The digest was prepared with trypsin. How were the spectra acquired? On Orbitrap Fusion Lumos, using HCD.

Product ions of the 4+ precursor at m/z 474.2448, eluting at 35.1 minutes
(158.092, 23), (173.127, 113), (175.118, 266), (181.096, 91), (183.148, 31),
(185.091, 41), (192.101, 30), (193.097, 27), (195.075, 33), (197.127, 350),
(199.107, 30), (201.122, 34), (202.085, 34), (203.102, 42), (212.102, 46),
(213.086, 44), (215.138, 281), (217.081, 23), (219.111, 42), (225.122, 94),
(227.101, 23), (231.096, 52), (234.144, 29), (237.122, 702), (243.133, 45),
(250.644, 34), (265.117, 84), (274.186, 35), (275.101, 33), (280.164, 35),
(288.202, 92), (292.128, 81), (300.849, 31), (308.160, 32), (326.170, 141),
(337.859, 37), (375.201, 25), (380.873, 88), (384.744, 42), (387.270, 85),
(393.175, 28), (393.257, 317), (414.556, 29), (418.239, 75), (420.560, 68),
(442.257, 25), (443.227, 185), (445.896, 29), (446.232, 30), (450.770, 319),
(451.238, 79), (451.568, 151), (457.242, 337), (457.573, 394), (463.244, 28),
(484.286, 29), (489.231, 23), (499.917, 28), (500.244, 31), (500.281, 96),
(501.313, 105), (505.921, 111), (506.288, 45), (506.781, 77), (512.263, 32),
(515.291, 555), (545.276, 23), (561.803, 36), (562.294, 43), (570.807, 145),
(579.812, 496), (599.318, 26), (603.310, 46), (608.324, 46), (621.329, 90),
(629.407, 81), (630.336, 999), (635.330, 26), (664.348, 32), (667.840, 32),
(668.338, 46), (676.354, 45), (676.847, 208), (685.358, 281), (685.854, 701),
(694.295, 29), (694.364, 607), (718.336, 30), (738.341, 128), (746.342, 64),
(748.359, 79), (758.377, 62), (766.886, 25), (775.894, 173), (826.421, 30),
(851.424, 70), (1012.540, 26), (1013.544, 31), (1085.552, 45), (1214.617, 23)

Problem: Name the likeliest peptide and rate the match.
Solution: ELTYQTEEDRKNVLR (confidence 99%)

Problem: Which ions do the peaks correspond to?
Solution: 175.118 -> y1, 288.202 -> y2, 387.270 -> y3, 501.313 -> y4, 629.407 -> y5, 393.257 -> y6^2+, 450.770 -> y7^2+, 300.849 -> y7^3+, 515.291 -> y8^2+, 579.812 -> y9^2+, 630.336 -> y10^2+, 420.560 -> y10^3+, 694.364 -> y11^2+, 463.244 -> y11^3+, 775.894 -> y12^2+, 826.421 -> y13^2+, 243.133 -> b2, 158.092 -> y1-NH3, 484.286 -> y4-NH3, 384.744 -> y6-NH3^2+, 442.257 -> y7-NH3^2+, 1012.540 -> y8-NH3, 506.288 -> y8-H2O^2+, 506.781 -> y8-NH3^2+, 570.807 -> y9-H2O^2+, 621.329 -> y10-H2O^2+, 685.358 -> y11-H2O^2+, 685.854 -> y11-NH3^2+, 766.886 -> y12-H2O^2+, 225.122 -> b2-H2O, 326.170 -> b3-H2O, 489.231 -> b4-H2O, 718.336 -> b6-H2O, 851.424 -> b14-H2O^2+, 215.138 -> a2, 203.102 -> TE-CO internal, 213.086 -> TE-H2O internal, 231.096 -> TE internal, 237.122 -> TY-CO internal, 265.117 -> TY internal, 292.128 -> YQ internal, 393.175 -> TYQ internal, 1013.544 -> y8-NH3 isotope

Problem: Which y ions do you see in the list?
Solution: y1, y2, y3, y4, y5, y6, y7, y8, y9, y10, y11, y12 and y13.

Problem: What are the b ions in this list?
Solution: b2.